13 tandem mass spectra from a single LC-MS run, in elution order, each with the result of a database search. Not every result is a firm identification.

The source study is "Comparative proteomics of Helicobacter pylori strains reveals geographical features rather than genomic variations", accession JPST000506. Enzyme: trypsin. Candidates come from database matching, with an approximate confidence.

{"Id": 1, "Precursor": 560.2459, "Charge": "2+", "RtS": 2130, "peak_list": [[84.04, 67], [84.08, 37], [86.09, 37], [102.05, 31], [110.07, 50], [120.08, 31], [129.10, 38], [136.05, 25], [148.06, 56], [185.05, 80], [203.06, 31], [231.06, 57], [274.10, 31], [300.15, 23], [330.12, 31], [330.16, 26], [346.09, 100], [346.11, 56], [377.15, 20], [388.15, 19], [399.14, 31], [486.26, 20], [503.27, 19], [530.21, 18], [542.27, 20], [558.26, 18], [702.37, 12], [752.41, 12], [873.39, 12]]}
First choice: DDDVIDAEVE [highly likely, 90%]
Annotation: E-H2O immonium = 84.04, L/I immonium = 86.09, y1 = 148.06, a2 = 203.06, b2 = 231.06, b3 = 346.09, b5 = 558.26

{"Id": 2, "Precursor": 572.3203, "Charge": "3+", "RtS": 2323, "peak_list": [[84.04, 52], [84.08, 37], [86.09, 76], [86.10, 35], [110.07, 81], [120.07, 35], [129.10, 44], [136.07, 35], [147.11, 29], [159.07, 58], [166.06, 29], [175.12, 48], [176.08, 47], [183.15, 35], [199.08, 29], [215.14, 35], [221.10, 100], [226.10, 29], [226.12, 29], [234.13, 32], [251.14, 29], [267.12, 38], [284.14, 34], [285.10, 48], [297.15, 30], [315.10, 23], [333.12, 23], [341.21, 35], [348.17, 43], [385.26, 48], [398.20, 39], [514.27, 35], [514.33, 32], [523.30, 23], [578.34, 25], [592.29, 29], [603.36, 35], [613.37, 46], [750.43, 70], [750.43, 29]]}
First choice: M(+15.99)HLVGLANIHVEPLR [highly likely, 90%]
Annotation: L/I immonium = 86.10, H immonium = 110.07, y1 = 175.12, b2 = 285.10, y3 = 385.26, b3 = 398.20, y14+++ = 523.30, b6-CH4SO = 603.36, y5 = 613.37, y6 = 750.43

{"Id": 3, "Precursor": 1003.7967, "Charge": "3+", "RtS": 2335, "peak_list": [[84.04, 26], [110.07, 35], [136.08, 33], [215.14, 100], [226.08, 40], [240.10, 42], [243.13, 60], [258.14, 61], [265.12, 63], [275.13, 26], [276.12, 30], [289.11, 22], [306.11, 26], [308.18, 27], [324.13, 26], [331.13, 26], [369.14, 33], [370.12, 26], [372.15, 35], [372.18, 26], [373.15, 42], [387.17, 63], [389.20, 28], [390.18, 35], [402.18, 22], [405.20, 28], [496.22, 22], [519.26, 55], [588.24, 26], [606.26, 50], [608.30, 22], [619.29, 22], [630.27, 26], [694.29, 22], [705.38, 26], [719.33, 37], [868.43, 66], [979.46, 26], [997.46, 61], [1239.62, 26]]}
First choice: ELM(+15.99)QEEIVHADENSEEIEYVSNEEK [highly likely, 90%]
Annotation: E-H2O immonium = 84.04, H immonium = 110.07, Y immonium = 136.08, a2 = 215.14, b2 = 243.13, y2-H2O = 258.14, int(VHA) = 308.18, int(HAD) = 324.13, int(ENS) = 331.13, b3-H2O = 372.15, int(EEI) = 372.18, y3-H2O = 387.17, int(LM(+15.99)Q) = 389.20, b3 = 390.18, y3 = 405.20, y4 = 519.26, y5 = 606.26, b5-NH3 = 630.27, y6 = 705.38, y12-H2O++ = 719.33, y7 = 868.43, y8-H2O = 979.46, y8 = 997.46, y10 = 1239.62

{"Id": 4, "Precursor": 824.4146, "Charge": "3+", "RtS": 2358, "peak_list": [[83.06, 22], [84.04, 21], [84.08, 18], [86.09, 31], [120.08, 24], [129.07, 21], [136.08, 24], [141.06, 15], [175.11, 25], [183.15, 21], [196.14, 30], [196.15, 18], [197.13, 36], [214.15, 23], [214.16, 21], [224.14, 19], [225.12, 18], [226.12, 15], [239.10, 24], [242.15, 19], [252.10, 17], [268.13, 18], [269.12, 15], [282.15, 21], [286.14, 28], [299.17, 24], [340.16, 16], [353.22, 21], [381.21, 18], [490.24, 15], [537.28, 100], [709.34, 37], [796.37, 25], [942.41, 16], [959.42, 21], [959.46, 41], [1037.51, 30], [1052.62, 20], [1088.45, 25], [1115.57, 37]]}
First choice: QLGVFGERPIANTEYSGDYAQR [highly likely, 90%]
Annotation: E-H2O immonium = 84.04, L/I immonium = 86.09, F immonium = 120.08, Y immonium = 136.08, y1 = 175.11, a2 = 214.16, b2-H2O = 224.14, b2-NH3 = 225.12, b2 = 242.15, b3-NH3 = 282.15, y2-NH3 = 286.14, b3 = 299.17, b4-NH3 = 381.21, int(FGER) = 490.24, y4 = 537.28, y6 = 709.34, y7 = 796.37, y8-NH3 = 942.41, y8 = 959.42, b18-NH3++ = 959.46, y18++ = 1037.51, y9 = 1088.45, y20++ = 1115.57

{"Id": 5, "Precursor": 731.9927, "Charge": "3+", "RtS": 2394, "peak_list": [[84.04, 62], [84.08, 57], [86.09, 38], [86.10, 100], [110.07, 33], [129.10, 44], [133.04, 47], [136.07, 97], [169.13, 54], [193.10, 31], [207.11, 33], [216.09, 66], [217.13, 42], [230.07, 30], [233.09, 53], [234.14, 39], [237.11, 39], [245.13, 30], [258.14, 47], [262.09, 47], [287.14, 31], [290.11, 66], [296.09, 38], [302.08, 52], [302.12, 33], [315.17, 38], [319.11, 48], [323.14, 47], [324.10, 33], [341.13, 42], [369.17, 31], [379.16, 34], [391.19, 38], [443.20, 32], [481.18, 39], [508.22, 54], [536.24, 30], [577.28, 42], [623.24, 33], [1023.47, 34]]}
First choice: DAIYSGAVAYC(+57.02)SETC(+57.02)LNDKG [about even, 60%]; none of these [about even, 40%]
Annotation: E-H2O immonium = 84.04, K-NH3 immonium = 84.08, L/I immonium = 86.10, C(cam) immonium = 133.04, y9 = 1023.47

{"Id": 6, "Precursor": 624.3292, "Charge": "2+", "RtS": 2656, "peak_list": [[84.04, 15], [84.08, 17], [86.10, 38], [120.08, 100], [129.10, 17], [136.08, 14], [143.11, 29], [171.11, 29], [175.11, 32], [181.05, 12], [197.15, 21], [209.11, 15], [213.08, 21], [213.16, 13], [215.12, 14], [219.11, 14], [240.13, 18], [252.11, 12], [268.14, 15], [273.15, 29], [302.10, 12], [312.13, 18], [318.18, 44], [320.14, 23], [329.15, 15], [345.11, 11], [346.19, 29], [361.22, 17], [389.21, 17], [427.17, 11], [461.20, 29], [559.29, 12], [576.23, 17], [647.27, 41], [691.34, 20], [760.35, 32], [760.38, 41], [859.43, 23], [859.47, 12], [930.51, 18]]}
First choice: GLFAVIADDNGR [almost certain, 99%]
Annotation: L/I immonium = 86.10, F immonium = 120.08, a2 = 143.11, b2 = 171.11, y1 = 175.11, int(VI) = 213.16, y2-NH3 = 215.12, int(FA) = 219.11, int(ADD) = 302.10, b3 = 318.18, y3-NH3 = 329.15, int(DDN) = 345.11, y3 = 346.19, a4 = 361.22, b4 = 389.21, y4 = 461.20, y5 = 576.23, y6 = 647.27, y7 = 760.35, y8 = 859.43

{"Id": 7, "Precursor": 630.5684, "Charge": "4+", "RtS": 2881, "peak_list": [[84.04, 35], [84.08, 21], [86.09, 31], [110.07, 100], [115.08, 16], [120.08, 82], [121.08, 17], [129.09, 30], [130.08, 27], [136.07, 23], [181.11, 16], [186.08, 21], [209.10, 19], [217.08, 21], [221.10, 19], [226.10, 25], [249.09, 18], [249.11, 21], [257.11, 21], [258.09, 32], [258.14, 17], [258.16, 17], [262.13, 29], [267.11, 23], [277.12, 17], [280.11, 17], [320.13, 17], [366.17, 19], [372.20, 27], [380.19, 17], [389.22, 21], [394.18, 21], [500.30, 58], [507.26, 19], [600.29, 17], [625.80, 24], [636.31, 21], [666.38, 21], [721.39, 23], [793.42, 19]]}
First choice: RTNKPC(+57.02)FESEVLEHAANLFEK [about even, 60%]; none of these [about even, 40%]
Annotation: K-NH3 immonium = 84.08, y2-H2O = 258.14, b2 = 258.16, b3 = 372.20, b4 = 500.30, b15+++ = 600.29, y6 = 721.39

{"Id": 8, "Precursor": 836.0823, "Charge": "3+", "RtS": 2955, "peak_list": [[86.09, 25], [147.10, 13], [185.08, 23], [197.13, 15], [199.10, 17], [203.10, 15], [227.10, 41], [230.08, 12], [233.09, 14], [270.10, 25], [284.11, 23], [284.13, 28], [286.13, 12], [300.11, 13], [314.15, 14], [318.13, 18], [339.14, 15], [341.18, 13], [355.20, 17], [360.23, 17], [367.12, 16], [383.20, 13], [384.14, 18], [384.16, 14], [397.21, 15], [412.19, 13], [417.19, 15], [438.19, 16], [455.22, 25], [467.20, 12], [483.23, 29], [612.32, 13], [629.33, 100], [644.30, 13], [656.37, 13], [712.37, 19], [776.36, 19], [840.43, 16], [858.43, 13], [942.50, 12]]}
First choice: TTDVTGSITLPEGVEMVM(+15.99)PGDNVK [more likely than not, 80%]; TTDVTGSITLPEGVEM(+15.99)VMPGDNVK [less likely, 5%]
Positional isomers that this scan does not fully resolve.
Annotation for the first candidate: b2-H2O = 185.08, b2 = 203.10, int(PGD) = 270.10, int(PEG) = 284.13, int(EGV) = 286.13, b3-H2O = 300.11, b3 = 318.13, y3 = 360.23, int(PGDN) = 384.14, int(LPEG) = 397.21, b4 = 417.19, y6-NH3 = 612.32, y6 = 629.33, b7-H2O = 644.30, y7-CH4SO = 712.37, y7 = 776.36, b9-H2O = 858.43

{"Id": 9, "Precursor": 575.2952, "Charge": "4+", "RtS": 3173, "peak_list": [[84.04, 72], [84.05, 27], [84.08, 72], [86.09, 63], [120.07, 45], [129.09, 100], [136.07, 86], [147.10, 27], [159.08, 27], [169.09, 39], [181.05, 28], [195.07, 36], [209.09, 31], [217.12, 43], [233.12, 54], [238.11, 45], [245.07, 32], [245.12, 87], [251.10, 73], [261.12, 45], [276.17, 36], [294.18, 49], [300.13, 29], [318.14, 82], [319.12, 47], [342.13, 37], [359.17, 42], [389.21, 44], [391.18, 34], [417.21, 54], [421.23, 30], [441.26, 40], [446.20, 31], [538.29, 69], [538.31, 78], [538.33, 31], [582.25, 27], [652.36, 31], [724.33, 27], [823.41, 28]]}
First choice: DYKPYGVAQDEPAVLNPFFK [highly likely, 90%]
Annotation: E-H2O immonium = 84.05, a2 = 251.10, y2-H2O = 276.17, y2 = 294.18, y3 = 441.26, y4 = 538.29, y5 = 652.36, b6 = 724.33, b7 = 823.41

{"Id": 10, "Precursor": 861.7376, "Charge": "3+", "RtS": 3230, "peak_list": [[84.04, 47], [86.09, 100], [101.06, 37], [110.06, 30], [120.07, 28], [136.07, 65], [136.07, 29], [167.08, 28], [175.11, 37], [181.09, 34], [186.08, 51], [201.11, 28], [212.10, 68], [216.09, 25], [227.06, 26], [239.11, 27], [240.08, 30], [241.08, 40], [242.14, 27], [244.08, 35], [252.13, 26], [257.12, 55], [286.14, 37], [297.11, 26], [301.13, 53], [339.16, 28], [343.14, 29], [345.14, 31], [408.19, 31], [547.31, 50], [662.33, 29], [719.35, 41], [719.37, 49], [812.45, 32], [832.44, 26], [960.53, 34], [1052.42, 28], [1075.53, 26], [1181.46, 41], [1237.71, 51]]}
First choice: YHSDQEYEEIITDQLGDMQLR [highly likely, 90%]
Annotation: Y immonium = 136.07, int(LGD) = 286.14, b2 = 301.13, int(TDQ) = 345.14, y4 = 547.31, y5 = 662.33, y6 = 719.35, y7 = 832.44, y8 = 960.53, b8 = 1052.42, y9 = 1075.53, b9 = 1181.46

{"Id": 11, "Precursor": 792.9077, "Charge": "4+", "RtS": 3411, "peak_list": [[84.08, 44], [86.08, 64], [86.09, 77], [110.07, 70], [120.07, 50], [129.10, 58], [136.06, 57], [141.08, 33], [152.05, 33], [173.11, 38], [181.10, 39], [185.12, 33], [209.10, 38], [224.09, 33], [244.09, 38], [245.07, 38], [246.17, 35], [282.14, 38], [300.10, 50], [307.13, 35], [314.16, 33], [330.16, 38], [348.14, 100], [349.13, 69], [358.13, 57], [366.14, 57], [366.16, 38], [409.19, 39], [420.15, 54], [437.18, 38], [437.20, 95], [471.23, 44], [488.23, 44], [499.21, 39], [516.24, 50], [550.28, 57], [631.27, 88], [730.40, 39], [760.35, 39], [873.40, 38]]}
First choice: NNHAISLTPPSAYDEIGQMQASINENILK [about even, 60%]; none of these [about even, 40%]
Annotation: b3-H2O = 348.14, b3-NH3 = 349.13, int(NEN) = 358.13, b3 = 366.16, a4 = 409.19, b4-NH3 = 420.15, b4 = 437.20, int(PPSAY) = 516.24, b5 = 550.28, int(PPSAYD) = 631.27, y6 = 730.40

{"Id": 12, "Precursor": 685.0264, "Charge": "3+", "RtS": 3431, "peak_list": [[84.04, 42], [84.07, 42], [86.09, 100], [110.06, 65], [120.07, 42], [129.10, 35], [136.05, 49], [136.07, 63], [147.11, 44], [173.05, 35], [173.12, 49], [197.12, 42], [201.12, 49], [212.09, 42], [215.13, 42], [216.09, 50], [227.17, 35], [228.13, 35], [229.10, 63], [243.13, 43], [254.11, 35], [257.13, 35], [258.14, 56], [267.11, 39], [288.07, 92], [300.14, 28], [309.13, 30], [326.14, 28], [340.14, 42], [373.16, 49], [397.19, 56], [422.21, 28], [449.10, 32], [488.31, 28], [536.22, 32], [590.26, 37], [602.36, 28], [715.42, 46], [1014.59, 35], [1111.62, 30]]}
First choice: DGDLIELDAPNNALNVLEK [highly likely, 90%]
Annotation: y2-H2O = 258.14, b3 = 288.07, y4 = 488.31, y5 = 602.36, y6 = 715.42, y9 = 1014.59, y10 = 1111.62

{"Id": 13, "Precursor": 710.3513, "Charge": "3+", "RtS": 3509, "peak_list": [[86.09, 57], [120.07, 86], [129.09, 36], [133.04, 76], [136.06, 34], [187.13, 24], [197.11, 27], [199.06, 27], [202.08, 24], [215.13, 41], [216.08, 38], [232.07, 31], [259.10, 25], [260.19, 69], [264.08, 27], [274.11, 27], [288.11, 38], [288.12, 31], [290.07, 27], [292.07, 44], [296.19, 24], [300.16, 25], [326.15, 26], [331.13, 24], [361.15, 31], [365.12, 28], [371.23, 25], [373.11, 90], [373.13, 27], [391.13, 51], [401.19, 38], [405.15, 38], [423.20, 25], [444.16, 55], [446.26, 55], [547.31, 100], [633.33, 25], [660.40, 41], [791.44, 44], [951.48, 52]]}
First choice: VAC(+57.02)ETLVSNGFC(+57.02)MITGELK [highly likely, 90%]
Annotation: int(SNG) = 259.10, y2 = 260.19, int(TGE) = 288.12, int(GEL) = 300.16, b3 = 331.13, y3-H2O = 371.23, int(C(+57.02)ET) = 391.13, y4 = 446.26, y5 = 547.31, y6 = 660.40, y7 = 791.44, y8 = 951.48